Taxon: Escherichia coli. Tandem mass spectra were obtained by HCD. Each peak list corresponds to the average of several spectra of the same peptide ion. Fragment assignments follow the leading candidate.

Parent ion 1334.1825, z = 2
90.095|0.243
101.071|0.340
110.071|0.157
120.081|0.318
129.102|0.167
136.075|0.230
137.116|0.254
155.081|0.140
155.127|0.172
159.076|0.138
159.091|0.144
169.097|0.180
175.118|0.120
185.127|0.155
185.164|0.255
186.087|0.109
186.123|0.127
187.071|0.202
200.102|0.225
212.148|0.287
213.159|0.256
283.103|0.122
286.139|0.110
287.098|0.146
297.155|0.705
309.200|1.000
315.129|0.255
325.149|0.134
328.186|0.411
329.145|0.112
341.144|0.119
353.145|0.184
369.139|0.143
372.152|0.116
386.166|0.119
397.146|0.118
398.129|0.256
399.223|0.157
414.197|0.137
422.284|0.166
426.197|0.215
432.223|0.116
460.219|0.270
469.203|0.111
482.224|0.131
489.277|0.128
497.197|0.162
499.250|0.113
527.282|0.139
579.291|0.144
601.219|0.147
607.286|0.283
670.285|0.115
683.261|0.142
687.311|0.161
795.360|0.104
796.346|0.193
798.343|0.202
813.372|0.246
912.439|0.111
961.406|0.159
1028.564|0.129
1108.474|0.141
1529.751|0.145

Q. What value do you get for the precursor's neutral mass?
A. It is 2666.350 Da, since (m/z − 1.00728) × 2 gives that value.

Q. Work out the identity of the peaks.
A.
mz,ion
101.071,immonium Q
120.081,immonium F
136.075,immonium Y
137.116,y1-H2O
155.127,y1
185.164,a2
212.148,y2
213.159,b2
286.139,VDA internal
287.098,GND internal
297.155,PAQ internal
309.200,y3
315.129,DAQ internal
328.186,b3
329.145,NDV internal
372.152,DAQG internal
386.166,GNDV internal
399.223,b4
414.197,VDAQ internal
422.284,y4
460.219,PAQY internal
527.282,b5
607.286,PAQYF internal
795.360,b8-H2O
796.346,b8-NH3
813.372,b8
912.439,b9
1028.564,y9
1529.751,y14

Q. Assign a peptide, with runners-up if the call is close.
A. IVDAQGNDVLIPGTDMPAQYFLPGK[+8.0142], near certain, 99%

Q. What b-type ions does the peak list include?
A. b2, b3, b4, b5, b8 and b9.

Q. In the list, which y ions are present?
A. y1, y2, y3, y4, y9 and y14.

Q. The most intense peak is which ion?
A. Peak at m/z 309.200, assigned y3: the last 3 residues (PGK), charge 1+.

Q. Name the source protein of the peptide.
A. DNA-directed RNA polymerase subunit beta' (rpoC, P0A8T7), residues 1080 to 1104.